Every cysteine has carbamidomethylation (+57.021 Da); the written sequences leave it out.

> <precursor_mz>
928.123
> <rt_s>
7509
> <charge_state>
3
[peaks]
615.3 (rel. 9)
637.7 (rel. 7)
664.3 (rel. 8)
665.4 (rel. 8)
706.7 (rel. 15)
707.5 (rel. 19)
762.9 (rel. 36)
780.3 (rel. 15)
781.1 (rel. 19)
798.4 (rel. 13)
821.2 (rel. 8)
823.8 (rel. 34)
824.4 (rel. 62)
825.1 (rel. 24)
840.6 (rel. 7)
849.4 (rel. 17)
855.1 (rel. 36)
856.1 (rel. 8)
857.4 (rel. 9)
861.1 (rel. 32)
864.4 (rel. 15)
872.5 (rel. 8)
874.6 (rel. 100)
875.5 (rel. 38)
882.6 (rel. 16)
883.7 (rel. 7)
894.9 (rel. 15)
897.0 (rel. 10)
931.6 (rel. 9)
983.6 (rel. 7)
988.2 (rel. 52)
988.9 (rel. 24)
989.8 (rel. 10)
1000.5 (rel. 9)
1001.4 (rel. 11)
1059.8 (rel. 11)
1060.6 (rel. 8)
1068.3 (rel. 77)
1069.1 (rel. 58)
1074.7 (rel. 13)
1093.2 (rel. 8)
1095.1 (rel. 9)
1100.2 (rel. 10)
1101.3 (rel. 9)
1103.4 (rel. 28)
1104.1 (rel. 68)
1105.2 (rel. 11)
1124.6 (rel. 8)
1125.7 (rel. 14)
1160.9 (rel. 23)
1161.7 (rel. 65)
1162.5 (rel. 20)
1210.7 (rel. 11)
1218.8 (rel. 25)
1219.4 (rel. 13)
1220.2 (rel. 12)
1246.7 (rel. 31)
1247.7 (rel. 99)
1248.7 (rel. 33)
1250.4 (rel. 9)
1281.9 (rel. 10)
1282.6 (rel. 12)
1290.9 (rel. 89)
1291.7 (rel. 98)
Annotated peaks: y5 = 664.3; y7 +TV = 864.4; y11 = 1246.7; y14^2 +SFR[+10.0083] = 824.4; y15^2 +T = 874.6; y17^2 +NL = 988.2; y18^2 +C = 1068.3; y21^2 +DDA = 1218.8; y23^2 +SG = 1290.9; y23^3 = 861.1; y13^2 or a8 = 780.3
Likeliest peptide: TTSGDDACNLTSFR[+10.0083]PATLTVTNFFK[+8.0142], 99%
Modified residues: a heavy SILAC label on R14 and a heavy SILAC label on K25
Calculated mass: 2781.3399 Da
Share of listed intensity explained: 32%
Bond coverage: 9 of 24
Observed mass: 2781.347 Da
Order not shown by the fragments: S3-G4, D5-A7, N9-L10, S12-R14, P15-L18, T19-V20, T21-K25

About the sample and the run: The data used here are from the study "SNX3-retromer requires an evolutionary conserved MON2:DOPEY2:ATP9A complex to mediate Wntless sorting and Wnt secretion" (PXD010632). Source organism: Homo sapiens. Sample details: strain: RPE-1; material: cell lysate; extract: GFP nanotrap immunoprecipitation; silac channels: GFP (light), GFP-SNX3 (medium), GFP-SNX12 (heavy). Proteins were cut into peptides with trypsin. Data were collected with CID fragmentation on LTQ Orbitrap Velos. Fragment m/z values are accurate only to about 0.5.